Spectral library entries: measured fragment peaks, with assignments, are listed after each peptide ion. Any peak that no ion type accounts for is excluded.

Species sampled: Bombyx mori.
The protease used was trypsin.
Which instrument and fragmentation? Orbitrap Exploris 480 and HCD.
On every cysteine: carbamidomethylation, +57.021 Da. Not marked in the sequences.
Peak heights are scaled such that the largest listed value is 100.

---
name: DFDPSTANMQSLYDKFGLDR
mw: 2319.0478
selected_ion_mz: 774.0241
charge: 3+
mz: [167.080, 175.119, 185.092, 186.089, 201.123, 213.088, 216.098, 235.108, 245.094, 249.161, 263.103, 268.129, 277.155, 282.109, 286.140, 287.137, 290.148, 300.119, 357.178, 374.167, 378.130, 460.253, 471.223, 607.320, 662.835, 735.417, 736.859, 793.888, 829.403, 850.444, 879.934, 923.444, 963.465, 971.970, 1013.506, 1029.484, 1126.595, 1213.622, 1324.653, 1341.684, 1472.721, 1586.776]
intensity: [4, 21, 13, 3, 4, 5, 3, 100, 4, 3, 29, 6, 3, 4, 4, 3, 3, 3, 3, 3, 11, 11, 3, 15, 4, 15, 5, 9, 9, 11, 9, 11, 7, 16, 16, 3, 9, 20, 6, 11, 6, 5]
label: ["internal PS-18", "y1", "internal PS", "internal AN", "internal SL", "internal DP", "internal QS", "a2", "b2-18", "internal LY-28", "b2", "internal PST-18", "internal LY", "internal DPS-18", "internal PST", "internal TAN", "y2", "internal DPS", "internal PSTA", "internal STAN", "b3", "y4", "internal PSTAN", "y5", "y11-17^2", "y6", "y12^2", "y13^2", "y14^2", "y7", "y15^2", "y16^2", "y17-17^2", "y17^2", "y8", "y18^2", "y9", "y10", "y11-17", "y11", "y12", "y13"]
Certainty: confident

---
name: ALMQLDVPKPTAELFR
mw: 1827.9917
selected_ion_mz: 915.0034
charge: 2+
mz: [157.134, 169.134, 175.119, 185.129, 197.129, 214.156, 226.155, 242.149, 260.107, 261.160, 316.170, 322.190, 357.177, 373.191, 435.272, 444.227, 488.218, 529.317, 529.807, 557.314, 672.340, 693.396, 748.914, 757.422, 771.415, 822.943, 833.454, 906.485, 961.550, 1041.583, 1058.601, 1157.669, 1255.672, 1272.696, 1385.778, 1496.817, 1513.832, 1644.888]
intensity: [8, 2, 12, 11, 3, 2, 6, 6, 19, 2, 6, 2, 9, 5, 4, 10, 9, 2, 2, 4, 10, 3, 2, 4, 4, 7, 21, 2, 4, 4, 100, 19, 2, 28, 14, 2, 6, 2]
label: ["a2", "internal VP-28", "y1", "b2", "internal VP", "internal QL-28", "internal PK", "internal QL", "internal MQ", "internal LF", "b3", "y2", "internal QLD", "internal LMQ", "y3", "b4", "internal MQLD", "a5", "y9^2", "b5", "b6", "y12^2", "y13-17^2", "y13^2", "b7", "y14^2", "y7", "precursor-17^2", "y8", "y9-17", "y9", "y10", "y11-17", "y11", "y12", "y13-17", "y13", "y14"]
Certainty: confident

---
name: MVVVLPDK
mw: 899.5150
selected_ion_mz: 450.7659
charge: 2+
mz: [104.053, 129.102, 130.086, 147.113, 171.149, 183.149, 185.092, 185.165, 199.145, 203.122, 211.144, 213.087, 213.160, 231.117, 244.130, 262.140, 298.213, 312.227, 326.173, 330.184, 341.183, 359.193, 454.264, 472.277, 571.347, 670.415, 769.488]
intensity: [36, 12, 6, 17, 12, 2, 2, 4, 17, 100, 2, 7, 2, 28, 2, 9, 5, 3, 2, 5, 7, 97, 2, 24, 12, 27, 6]
label: ["imm. M", "y1-18", "y1-17", "y1", "internal VV-28", "internal LP-28", "internal PD-28", "internal VL-28", "internal VV", "a2", "internal LP", "internal PD", "internal VL", "b2", "y2-18", "y2", "internal VVV", "internal VVL", "internal LPD", "b3", "y3-18", "y3", "y4-18", "y4", "y5", "y6", "y7"]
Certainty: confident